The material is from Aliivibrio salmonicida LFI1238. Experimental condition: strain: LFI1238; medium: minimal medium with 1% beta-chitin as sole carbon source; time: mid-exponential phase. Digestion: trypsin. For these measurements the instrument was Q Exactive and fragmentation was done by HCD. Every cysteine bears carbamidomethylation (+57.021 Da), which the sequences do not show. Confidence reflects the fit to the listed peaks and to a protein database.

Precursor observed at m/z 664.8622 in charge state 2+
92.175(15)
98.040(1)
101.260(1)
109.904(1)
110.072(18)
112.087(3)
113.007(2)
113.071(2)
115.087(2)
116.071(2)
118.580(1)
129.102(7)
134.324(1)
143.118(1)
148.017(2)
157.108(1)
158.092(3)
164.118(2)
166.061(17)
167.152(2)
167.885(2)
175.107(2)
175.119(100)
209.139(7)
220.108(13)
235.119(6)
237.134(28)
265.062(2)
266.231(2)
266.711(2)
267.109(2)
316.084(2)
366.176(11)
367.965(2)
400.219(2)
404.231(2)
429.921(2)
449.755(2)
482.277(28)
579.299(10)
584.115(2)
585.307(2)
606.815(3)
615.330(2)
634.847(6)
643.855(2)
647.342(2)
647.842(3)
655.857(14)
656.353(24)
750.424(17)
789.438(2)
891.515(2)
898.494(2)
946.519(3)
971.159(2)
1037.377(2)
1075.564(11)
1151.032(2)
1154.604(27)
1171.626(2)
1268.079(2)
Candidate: VHEGRPHILDR
Match confidence: very likely, 95%
Chemical formula: C57H93N21O16
Calculated mass: 1327.7109 Da
Cleavages seen: 5 of 10
Protein match: Carbamoyl phosphate synthase large chain (carB, B6END0)
Neutral mass: 1327.710 Da
Residues the ladder does not order: G4-R5, P6-D10
Peak identities: imm H = 110.072, imm R-NH3 = 112.087, y1-H2O = 157.108, y1-NH3 = 158.092, y1 = 175.119, a2 = 209.139, int PH = 235.119, b2 = 237.134, int HE = 267.109, b3 = 366.176, y8^2+ = 482.277, b5 = 579.299, y10-NH3^2+ = 606.815, y10^2+ = 615.330, precursor-H2O^2+ = 655.857, precursor-NH3^2+ = 656.353, y6 = 750.424, y8-NH3 = 946.519, y9-NH3 = 1075.564, b10 = 1154.604